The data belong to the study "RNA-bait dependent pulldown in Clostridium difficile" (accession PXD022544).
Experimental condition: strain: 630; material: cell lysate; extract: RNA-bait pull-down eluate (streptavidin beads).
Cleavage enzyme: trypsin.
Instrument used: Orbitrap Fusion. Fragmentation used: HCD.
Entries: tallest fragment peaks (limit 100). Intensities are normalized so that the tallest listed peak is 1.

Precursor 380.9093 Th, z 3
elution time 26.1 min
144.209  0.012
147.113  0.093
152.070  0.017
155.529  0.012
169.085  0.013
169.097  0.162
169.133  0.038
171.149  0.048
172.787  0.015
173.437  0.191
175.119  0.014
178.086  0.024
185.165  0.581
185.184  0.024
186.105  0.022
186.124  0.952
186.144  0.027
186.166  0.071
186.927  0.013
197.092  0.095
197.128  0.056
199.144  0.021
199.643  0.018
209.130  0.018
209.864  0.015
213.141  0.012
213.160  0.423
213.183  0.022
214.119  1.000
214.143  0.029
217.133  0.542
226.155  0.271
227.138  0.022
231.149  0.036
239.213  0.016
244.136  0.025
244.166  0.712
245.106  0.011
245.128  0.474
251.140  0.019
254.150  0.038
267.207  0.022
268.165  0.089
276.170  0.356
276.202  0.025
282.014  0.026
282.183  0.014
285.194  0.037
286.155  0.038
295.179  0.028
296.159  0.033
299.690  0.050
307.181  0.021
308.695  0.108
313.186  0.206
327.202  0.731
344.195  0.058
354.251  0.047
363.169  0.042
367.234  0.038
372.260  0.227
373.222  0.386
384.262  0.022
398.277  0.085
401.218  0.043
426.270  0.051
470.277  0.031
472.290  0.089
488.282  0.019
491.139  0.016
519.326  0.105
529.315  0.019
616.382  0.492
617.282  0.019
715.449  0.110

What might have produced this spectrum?
1. IVNVVPFKPK (confidence 0.99)

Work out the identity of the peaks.
y1 (147.113), a2 (185.165), b2 (213.160), y2-H2O (226.155), y2-NH3 (227.138), y2 (244.166), y5(2+) (308.695), internal-VNV (313.186), b3 (327.202), internal-VPF (344.195), y3-H2O (354.251), y3 (372.260), internal-PFK (373.222), a4 (398.277), b4 (426.270), internal-PFKP (470.277), internal-VPFK (472.290), y4 (519.326), y5 (616.382), y6 (715.449)

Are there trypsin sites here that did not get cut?
The peptide contains none.